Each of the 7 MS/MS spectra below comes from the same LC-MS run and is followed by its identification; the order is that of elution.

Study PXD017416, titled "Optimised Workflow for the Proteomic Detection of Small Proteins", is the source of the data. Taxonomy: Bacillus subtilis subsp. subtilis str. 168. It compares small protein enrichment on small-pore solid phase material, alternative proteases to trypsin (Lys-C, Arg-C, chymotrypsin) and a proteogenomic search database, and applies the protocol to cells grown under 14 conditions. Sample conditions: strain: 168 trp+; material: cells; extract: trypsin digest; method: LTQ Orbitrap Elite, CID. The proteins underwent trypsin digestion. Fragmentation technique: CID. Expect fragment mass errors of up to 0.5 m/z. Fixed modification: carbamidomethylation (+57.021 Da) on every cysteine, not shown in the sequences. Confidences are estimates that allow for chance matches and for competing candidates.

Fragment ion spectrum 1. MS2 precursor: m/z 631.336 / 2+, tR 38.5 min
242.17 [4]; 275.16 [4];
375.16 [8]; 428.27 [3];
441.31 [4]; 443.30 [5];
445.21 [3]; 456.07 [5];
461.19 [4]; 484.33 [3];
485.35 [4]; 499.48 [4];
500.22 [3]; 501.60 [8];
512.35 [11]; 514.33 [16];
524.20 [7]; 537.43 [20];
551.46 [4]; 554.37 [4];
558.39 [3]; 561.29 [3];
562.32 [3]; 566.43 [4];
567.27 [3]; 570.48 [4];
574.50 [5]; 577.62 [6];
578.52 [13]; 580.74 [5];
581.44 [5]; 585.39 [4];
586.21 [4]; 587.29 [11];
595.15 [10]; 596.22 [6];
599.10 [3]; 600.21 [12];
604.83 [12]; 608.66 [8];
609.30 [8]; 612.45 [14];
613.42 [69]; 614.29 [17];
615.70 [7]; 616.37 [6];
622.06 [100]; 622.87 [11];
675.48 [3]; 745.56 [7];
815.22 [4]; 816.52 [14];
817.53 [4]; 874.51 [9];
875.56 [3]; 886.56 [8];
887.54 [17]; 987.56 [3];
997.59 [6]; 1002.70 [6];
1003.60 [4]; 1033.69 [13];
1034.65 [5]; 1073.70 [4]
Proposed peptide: TSADAADEIIKK, probability 99%
Interpreted peaks: b3-H2O 242.17, y2 275.16, b4 375.16, b5-H2O 428.27, y4-NH3 484.33, y4 501.60, y10++ 537.43, y5-H2O 612.45, y5-NH3 613.42, prec-H2O++ 622.06, y6 745.56, y7 816.52, y7 M+1 817.53, b9 874.51, b9 M+1 875.56, y8 887.54, b10 987.56, y9 1002.70, y9 M+1 1003.60, y10 1073.70

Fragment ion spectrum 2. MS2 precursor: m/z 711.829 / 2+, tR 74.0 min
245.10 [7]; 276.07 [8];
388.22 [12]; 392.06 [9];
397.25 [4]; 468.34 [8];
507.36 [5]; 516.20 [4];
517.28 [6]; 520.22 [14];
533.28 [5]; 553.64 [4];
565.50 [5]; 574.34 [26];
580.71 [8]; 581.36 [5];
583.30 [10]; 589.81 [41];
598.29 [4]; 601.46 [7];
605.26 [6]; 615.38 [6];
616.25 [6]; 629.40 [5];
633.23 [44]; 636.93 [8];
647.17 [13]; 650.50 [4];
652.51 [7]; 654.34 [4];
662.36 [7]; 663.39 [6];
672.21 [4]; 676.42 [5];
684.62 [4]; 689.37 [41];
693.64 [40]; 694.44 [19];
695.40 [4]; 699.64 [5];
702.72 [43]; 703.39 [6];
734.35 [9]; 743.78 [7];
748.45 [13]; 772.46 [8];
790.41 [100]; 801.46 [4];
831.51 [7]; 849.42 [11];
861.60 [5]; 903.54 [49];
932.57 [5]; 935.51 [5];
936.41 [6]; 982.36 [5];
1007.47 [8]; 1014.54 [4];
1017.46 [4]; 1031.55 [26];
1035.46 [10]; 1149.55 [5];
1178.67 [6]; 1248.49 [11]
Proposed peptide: DEFQLTDGENVR, probability 99%
Interpreted peaks: b2 245.10, y3 388.22, b3 392.06, y4 517.28, b4 520.22, y5 574.34, y10++ 589.81, a5 605.26, b5-H2O 615.38, b5-NH3 616.25, b5 633.23, y11++ 654.34, y6 689.37, prec-H2O++ 702.72, b6 734.35, y7-H2O 772.46, y7 790.41, b7-H2O 831.51, b7 849.42, y8 903.54, a9 1007.47, y9-NH3 1014.54, b9-H2O 1017.46, y9 1031.55, b9 1035.46, b10 1149.55, y10 1178.67, b11 1248.49

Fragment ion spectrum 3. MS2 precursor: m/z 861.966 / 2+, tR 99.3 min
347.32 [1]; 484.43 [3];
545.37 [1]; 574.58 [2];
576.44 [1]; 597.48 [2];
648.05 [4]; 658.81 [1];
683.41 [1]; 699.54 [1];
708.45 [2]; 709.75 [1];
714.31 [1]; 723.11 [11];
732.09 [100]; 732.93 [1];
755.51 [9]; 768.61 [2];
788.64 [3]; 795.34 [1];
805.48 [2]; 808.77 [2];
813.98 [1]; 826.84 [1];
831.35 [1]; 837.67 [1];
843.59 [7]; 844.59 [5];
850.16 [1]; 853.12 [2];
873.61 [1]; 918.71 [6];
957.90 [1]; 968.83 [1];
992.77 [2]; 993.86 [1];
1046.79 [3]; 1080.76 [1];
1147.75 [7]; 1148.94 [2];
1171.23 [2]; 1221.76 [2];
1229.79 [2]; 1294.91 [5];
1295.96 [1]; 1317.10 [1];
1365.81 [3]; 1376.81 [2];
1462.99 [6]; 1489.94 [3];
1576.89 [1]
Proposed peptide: FLPAFTQYGTLHLSK, probability 99%
Interpreted peaks: y3 347.32, y4 484.43, y5 597.48, y11++ 648.05, y13-H2O++ 723.11, y13++ 732.09, y7 755.51, b7 805.48, y8 918.71, y9 1046.79, y10 1147.75, y10 M+1 1148.94, y11 1294.91, y11 M+1 1295.96, y12 1365.81, b12 1376.81, y13 1462.99, b13 1489.94

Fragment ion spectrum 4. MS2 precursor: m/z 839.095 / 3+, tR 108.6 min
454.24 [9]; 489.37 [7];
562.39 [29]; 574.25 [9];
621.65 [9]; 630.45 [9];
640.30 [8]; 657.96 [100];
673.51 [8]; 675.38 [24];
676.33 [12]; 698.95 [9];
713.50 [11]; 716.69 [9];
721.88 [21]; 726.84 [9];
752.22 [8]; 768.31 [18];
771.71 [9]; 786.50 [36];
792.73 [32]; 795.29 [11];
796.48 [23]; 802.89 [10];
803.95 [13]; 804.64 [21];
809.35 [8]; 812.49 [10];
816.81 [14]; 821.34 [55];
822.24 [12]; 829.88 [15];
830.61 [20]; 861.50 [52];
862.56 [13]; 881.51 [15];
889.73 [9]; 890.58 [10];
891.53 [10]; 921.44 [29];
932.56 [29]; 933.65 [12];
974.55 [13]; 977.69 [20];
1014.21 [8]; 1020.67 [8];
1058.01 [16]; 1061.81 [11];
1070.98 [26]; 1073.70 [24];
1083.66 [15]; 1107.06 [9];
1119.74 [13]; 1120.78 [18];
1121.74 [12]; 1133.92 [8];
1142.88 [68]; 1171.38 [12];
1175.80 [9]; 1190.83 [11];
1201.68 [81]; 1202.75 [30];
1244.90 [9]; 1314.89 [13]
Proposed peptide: VYILGEGNQVQPEGVAGELCVAGR, probability 90%
Interpreted peaks: b4 489.37, y5 562.39, y13++ 657.96, y6 or b6 675.38, y14++ 721.88, y15++ 771.71, y7-H2O 786.50, b15++ 792.73, y8 861.50, y8 M+1 862.56, y9 932.56, y9 M+1 933.65, b9 974.55, b19++ 977.69, y20++ 1014.21, b10 1073.70, b21++ 1107.06, b22++ 1142.88, b23++ 1171.38, b11 1201.68, b11 M+1 1202.75

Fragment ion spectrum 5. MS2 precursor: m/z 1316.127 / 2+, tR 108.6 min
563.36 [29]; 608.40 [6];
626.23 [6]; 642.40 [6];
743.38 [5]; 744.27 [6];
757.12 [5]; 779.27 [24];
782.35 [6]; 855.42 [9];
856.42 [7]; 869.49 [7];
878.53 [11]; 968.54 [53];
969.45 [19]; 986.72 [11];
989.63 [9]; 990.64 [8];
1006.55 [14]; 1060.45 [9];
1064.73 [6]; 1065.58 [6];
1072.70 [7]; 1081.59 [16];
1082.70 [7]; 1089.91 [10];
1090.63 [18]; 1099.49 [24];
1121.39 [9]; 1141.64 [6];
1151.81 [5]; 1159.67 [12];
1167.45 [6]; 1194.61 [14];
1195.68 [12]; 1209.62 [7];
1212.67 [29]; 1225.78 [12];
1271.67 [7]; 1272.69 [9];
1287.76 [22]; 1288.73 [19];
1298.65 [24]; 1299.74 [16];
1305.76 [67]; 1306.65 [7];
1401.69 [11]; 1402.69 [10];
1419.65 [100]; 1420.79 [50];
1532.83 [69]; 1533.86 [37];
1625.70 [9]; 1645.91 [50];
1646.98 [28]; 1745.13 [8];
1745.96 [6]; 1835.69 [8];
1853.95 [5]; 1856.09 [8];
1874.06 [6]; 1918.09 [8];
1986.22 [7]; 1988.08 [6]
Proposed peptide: EGLTQDDQVILNPSDQVTDGMEVK, probability 90%
Interpreted peaks: y5 563.36, b6-H2O 626.23, y7 779.27, b8-H2O 869.49, y8 878.53, b9-H2O 968.54, y9 1006.55, b10-H2O 1081.59, b10 1099.49, b11-H2O 1194.61, b11 1212.67, y12 1305.76, y12 M+1 1306.65, y13-H2O 1401.69, y13 1419.65, y13 M+1 1420.79, y14 1532.83, y14 M+1 1533.86, b15 1625.70, y15 1645.91, y15 M+1 1646.98, y17-NH3 1856.09, y18 1988.08

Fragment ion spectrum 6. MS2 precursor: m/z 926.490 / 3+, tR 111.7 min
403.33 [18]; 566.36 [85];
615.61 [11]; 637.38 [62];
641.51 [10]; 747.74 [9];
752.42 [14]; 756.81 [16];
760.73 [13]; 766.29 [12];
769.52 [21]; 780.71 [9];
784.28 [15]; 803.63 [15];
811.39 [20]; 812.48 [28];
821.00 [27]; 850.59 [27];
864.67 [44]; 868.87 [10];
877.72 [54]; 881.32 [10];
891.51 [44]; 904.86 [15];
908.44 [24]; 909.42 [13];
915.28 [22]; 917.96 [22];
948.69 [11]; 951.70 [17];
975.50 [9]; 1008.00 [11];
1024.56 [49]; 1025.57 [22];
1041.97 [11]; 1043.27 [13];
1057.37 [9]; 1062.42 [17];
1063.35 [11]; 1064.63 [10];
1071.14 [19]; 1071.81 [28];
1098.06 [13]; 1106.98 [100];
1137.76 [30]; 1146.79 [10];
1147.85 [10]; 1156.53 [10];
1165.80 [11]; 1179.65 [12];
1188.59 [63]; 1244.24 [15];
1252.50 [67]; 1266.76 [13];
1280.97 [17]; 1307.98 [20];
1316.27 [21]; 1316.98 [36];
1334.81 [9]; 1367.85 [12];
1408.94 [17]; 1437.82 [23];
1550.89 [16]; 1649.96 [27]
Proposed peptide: VVENAKPLPVVTYTEICNLAYQGAK, probability 99%
Interpreted peaks: y4 403.33, y5 566.36, b12-H2O++ 615.61, y6 637.38, b6 641.51, b14++ or y13-H2O++ 756.81, y13++ 766.29, b15++ 821.00, y8 864.67, b16++ 877.72, b9 or b17-H2O++ 948.69, y9 1024.56, y9 M+1 1025.57, b19++ 1071.14, b20++ 1106.98, y10 1137.76, b11 1146.79, b21++ 1188.59, b22++ 1252.50, y11 1266.76, b23++ 1280.97, b24++ 1316.27, y12 1367.85

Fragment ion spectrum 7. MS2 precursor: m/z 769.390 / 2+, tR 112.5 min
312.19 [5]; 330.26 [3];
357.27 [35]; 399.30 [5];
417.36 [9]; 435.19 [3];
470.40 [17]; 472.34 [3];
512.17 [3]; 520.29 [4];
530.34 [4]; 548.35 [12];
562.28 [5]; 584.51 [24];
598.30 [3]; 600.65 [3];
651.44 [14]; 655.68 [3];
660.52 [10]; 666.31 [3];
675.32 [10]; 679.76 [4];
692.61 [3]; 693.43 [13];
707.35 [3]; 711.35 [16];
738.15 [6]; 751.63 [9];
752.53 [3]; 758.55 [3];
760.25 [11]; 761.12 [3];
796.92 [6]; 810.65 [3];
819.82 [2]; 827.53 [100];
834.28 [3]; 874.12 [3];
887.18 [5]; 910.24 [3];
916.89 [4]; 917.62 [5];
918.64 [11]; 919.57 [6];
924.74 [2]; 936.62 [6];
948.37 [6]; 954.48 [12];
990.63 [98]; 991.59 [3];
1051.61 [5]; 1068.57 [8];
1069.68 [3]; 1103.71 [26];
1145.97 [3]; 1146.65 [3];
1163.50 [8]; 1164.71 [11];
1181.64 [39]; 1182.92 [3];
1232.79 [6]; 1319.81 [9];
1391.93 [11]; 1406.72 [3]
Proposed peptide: MSSELYGWNLPLK, probability 99%
Interpreted peaks: y3 357.27, b4-H2O 417.36, b4 435.19, y4 470.40, a5 520.29, b5-H2O 530.34, b5 548.35, y5 584.51, y11-H2O++ 651.44, y11++ 660.52, b6-H2O 693.43, b6 711.35, prec-H2O++ 760.25, y7 827.53, b8-H2O 936.62, b8 954.48, y8 990.63, y8 M+1 991.59, b9-NH3 1051.61, b9 1068.57, b9 M+1 1069.68, y9 1103.71, b10-H2O 1163.50, b10-NH3 1164.71, b10 1181.64, y10 1232.79, y11 1319.81, b12 1391.93, y12 1406.72